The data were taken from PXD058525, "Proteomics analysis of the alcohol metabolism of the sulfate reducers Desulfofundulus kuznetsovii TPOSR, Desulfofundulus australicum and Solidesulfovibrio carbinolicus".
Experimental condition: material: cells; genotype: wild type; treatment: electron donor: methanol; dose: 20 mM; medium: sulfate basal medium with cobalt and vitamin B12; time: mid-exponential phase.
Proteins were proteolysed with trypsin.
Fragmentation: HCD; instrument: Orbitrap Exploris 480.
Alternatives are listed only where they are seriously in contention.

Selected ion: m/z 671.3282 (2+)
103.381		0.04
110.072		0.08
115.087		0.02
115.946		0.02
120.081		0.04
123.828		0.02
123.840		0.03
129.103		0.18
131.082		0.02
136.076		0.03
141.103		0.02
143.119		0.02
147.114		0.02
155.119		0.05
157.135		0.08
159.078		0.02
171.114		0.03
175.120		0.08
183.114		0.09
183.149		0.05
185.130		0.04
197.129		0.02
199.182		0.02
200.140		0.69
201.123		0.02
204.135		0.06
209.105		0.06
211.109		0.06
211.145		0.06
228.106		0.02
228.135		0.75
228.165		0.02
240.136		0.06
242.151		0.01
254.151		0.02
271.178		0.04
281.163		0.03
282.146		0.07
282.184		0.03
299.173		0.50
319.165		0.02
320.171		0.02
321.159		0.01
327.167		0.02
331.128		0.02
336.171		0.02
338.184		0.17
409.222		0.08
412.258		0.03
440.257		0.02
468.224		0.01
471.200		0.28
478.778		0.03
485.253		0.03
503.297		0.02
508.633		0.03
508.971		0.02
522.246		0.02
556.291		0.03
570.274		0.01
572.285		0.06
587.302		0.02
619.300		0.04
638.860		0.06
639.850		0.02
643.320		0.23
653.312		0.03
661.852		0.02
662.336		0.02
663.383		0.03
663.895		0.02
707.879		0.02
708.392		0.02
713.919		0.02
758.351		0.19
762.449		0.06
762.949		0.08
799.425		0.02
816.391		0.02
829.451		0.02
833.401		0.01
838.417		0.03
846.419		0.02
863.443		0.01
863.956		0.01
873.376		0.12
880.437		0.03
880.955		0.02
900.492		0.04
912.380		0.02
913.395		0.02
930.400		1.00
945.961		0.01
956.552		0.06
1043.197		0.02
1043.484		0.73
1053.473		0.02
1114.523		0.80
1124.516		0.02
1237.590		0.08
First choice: NLALGDDASFYR (99%)
Mass error: +4.3 ppm
Share of listed intensity explained: 70%
Bonds covered: 10 of 11
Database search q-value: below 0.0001
Neutral mass: 1340.642 Da
Stretches of unproven order: N1-L2
Interpreted peaks: 120.08: imm. F; 131.08: int. AS-28; 136.08: imm. Y; 143.12: int. LG-28; 157.14: int. LA-28; 159.08: int. AS; 171.11: int. LG; 175.12: y1; 185.13: int. LA; 200.14: a2; 211.11: b2-17; 228.14: b2; 242.15: int. ALG; 271.18: a3; 281.16: b3-18; 282.15: b3-17; 299.17: b3; 320.17: y2-18; 321.16: y2-17; 338.18: y2; 412.26: b4; 468.22: y3-17; 485.25: y3; 522.25: y9^2; 572.29: y4; 643.32: y5; 758.35: y6; 873.38: y7; 930.40: y8; 1043.48: y9; 1114.52: y10